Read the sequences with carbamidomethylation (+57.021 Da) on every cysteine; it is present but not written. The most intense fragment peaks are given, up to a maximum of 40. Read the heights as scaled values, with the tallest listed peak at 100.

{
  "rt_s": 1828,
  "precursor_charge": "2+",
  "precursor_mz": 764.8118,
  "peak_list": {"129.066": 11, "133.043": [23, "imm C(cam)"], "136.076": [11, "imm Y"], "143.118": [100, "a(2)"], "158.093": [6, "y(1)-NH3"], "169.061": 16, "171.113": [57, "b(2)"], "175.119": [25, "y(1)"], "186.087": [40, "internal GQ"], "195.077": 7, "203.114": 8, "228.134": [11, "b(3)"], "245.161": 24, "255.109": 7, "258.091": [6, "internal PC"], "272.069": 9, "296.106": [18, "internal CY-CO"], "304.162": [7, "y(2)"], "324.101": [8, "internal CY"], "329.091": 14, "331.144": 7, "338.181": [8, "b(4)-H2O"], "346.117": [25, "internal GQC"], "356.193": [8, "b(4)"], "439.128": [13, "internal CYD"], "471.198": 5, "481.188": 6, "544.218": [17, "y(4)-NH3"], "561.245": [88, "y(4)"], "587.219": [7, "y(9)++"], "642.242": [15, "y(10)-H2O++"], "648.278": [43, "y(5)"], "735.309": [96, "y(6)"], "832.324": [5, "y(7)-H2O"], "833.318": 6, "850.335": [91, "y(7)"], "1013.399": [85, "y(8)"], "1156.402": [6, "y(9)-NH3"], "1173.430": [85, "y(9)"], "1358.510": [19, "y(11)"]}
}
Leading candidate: GIGQCYDSSPCER (confidence 99%)
Mods: only the fixed ones; Calculated mass: 1527.6082 Da; Mass error: +0.5 ppm; Bond coverage: 10 of 12; Neutral mass: 1527.609 Da

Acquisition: The sample analysed here came from Sus scrofa domesticus. Experimental condition: material: decellularized heart extracellular matrix hydrogel. Proteolysis: trypsin. Run on Q Exactive HF, fragmented with HCD.